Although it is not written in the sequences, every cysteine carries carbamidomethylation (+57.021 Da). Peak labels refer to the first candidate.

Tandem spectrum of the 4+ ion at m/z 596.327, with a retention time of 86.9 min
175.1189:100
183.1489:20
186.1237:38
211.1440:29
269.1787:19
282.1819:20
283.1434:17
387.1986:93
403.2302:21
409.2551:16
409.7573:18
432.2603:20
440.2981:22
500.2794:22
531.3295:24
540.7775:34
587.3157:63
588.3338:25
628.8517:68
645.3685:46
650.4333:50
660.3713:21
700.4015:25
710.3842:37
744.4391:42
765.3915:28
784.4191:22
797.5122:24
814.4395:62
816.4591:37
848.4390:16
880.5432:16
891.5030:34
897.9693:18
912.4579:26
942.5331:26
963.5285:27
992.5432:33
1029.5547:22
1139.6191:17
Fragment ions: 175.12: y1 +R, 387.20: y3 +PD, 500.28: y4 +L, 587.32: y5 +S, 700.40: y6 +L, 814.44: y7 +N, 942.53: y8 +K, 628.85: y12 2+, 710.38: y13 2+ +Y, 848.44: y15 2+ +EF, 897.97: y16 2+ +V, 816.46: b8, 963.53: b9 +F, 183.15: internal LP-CO, 186.12: internal GK, 211.14: internal LP, 432.26: internal VGKF
Possible sequences:
- GVVGKFVEFYGSGLKNLSLPDR - 99%
Elemental formula: C110H172N28O31; Calculated mass: 2381.2743 Da; Share of listed intensity explained: 54%; Bonds covered: 12 of 21; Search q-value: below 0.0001; Species: Myxococcus xanthus

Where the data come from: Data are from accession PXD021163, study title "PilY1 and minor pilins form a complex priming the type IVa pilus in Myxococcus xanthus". The biological source of the sample is Myxococcus xanthus DK 1622. Conditions of this sample: strain: DK1622 derivative. The digest was prepared with trypsin. Acquisition was done on Q Exactive.